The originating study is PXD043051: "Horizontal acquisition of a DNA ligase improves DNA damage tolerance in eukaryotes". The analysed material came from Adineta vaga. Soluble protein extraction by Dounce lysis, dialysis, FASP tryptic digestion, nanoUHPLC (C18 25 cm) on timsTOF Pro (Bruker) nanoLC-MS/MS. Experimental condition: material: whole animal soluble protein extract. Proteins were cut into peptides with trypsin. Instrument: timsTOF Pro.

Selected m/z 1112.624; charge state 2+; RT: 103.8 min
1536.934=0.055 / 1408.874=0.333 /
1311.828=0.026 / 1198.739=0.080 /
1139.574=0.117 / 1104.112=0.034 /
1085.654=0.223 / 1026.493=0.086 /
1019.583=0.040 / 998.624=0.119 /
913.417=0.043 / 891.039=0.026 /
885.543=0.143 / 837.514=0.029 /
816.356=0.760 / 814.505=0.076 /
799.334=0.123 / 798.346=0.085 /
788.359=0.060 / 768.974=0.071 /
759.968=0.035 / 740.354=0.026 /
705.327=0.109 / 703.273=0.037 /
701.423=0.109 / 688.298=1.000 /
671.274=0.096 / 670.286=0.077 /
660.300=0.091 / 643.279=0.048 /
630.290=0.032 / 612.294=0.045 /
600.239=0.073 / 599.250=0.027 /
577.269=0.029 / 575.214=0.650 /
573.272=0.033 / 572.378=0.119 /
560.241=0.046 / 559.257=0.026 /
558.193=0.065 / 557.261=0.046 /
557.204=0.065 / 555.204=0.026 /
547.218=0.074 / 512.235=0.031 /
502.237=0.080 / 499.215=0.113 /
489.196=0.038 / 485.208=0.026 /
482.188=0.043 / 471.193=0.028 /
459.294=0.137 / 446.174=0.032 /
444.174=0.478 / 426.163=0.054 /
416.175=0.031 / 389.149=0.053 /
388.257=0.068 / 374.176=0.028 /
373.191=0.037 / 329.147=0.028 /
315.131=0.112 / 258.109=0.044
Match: no confident match
Observed mass: 2223.233 Da